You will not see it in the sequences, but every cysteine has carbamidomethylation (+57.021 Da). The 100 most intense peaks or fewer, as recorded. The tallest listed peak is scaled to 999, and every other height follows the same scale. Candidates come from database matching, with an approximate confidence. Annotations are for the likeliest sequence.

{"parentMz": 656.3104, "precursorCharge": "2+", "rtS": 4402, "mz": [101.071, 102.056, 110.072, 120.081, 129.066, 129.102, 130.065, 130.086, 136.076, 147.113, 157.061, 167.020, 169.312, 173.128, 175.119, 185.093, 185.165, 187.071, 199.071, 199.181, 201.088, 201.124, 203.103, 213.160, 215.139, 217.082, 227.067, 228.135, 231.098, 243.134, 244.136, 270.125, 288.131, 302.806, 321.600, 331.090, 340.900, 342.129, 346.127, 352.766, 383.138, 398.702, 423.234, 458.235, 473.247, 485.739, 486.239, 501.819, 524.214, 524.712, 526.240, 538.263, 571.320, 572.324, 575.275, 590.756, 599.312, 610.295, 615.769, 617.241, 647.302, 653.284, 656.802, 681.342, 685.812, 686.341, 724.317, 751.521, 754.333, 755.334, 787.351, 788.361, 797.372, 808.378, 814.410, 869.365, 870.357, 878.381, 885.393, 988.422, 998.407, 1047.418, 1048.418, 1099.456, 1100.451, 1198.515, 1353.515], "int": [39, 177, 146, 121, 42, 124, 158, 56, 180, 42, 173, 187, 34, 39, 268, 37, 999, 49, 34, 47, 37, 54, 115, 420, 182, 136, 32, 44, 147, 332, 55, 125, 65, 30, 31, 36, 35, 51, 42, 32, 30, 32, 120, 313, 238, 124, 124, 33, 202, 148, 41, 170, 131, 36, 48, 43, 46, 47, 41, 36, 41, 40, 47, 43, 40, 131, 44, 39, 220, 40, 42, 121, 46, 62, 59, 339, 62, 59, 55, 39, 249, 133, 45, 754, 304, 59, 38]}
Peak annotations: {"102.06": "imm E", "120.08": "imm F", "173.13": "internal VT-CO", "175.12": "y1", "185.17": "a2", "199.07": "internal DT-H2O", "201.12": "internal VT", "203.10": "internal TE-CO", "213.16": "b2", "217.08": "internal DT", "231.10": "internal TE", "346.13": "internal TED", "423.23": "y3", "538.26": "y4", "590.76": "y10-H2O^2", "647.30": "parent-H2O^2", "653.28": "y5", "754.33": "y6", "755.33": "y6 iso1", "869.37": "y7", "998.41": "y8", "1099.46": "y9", "1100.45": "y9 iso1", "1198.52": "y10"}
Potential peptides: {"IVTEDTDDFTR": "99%"}
Elemental formula: C55H86N14O23 | Precursor mass error: +5.5 ppm | Intensity explained: 49% | Bonds covered: 9 of 10 | Taxon: Homo sapiens | Measured neutral mass: 1310.606 Da

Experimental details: Organism: Homo sapiens. Conditions of this sample: method: Q Exactive, LC-MS/MS. The fragmentation method was HCD.